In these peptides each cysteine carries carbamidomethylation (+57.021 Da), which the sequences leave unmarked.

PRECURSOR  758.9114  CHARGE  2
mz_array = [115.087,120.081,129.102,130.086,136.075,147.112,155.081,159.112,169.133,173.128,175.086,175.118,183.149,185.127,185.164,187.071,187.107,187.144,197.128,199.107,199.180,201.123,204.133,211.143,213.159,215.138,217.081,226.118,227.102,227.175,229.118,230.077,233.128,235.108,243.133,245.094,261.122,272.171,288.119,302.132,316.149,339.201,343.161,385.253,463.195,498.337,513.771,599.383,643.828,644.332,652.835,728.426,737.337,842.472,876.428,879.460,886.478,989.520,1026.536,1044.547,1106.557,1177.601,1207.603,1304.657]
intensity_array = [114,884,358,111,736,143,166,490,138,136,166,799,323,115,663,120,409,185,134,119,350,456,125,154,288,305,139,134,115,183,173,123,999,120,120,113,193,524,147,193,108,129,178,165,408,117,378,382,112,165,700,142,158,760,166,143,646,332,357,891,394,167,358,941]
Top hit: VIPYW(ox)NETILPR, 0.90
Modifications: oxidation on W5; Error: -0.2 ppm; Cleavages seen: 10 of 11; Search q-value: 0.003; Order taken from the database: V1-I2
Peak identities: 136.075 Y immonium | 175.118 y1 | 183.149 internal-IP-CO | 185.164 a2 | 187.144 internal-TI-CO | 197.128 internal-TI-H2O | 199.180 internal-IL-CO | 211.143 internal-IP | 213.159 b2 | 215.138 internal-TI | 227.175 internal-IL | 233.128 internal-PY-CO | 261.122 internal-PY | 272.171 y2 | 385.253 y3 | 463.195 internal-PYW(ox) | 498.337 y4 | 513.771 y8-H2O(2+) | 599.383 y5 | 643.828 y10-H2O(2+) | 644.332 y10-H2O(2+) iso1 | 652.835 y10(2+) | 728.426 y6 | 842.472 y7 | 1026.536 y8-H2O | 1044.547 y8 | 1207.603 y9 | 1304.657 y10

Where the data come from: The protease used was trypsin. The spectra were recorded on Q Exactive HF.